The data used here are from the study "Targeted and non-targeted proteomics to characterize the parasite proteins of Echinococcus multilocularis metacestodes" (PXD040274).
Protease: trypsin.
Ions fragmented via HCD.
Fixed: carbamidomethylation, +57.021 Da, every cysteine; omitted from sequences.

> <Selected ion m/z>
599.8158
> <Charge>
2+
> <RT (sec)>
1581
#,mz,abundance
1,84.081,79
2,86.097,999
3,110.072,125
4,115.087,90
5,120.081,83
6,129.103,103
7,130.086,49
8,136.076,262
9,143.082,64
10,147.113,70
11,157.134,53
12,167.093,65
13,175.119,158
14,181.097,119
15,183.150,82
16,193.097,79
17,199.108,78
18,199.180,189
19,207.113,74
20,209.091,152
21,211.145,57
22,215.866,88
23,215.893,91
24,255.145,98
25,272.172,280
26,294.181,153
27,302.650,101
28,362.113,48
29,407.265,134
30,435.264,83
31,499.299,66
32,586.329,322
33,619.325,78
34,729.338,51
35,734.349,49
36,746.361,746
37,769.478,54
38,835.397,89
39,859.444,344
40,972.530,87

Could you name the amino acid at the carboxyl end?
R, arginine.

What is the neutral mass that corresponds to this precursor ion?
Neutral mass: 1197.617 Da; formula: (m/z − 1.00728) × 2.

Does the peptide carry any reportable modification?
No modifications to list.

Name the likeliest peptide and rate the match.
EPIICSNIPR (prob. 99%)

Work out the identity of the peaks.
imm. L/I at 86.10 | y6 at 746.36 | y7 at 859.44 | y5 at 586.33 | y2 at 272.17 | y1 at 175.12 | b2-H2O at 209.09 | y2-NH3 at 255.15 | y8 at 972.53 | b4-H2O at 435.26 | internal-PI-CO at 183.15 | a2 at 199.11 | y4 at 499.30 | internal-PI at 211.15 | y6-NH3 at 729.34 | internal-CSN at 362.11

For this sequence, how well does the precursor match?
The m/z calculates to 599.8161, so the error is -0.5 ppm.

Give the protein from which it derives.
Isocitrate dehydrogenase [NADP] (EmuJ_001068500, A0A068YDW6), residues 121 to 130; number of other genes with the same peptide: 1.

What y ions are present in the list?
y1, y2, y4, y5, y6, y7 and y8.

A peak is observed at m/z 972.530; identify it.
m/z 972.530 = y8; the last 8 residues (IICSNIPR), charge 1+.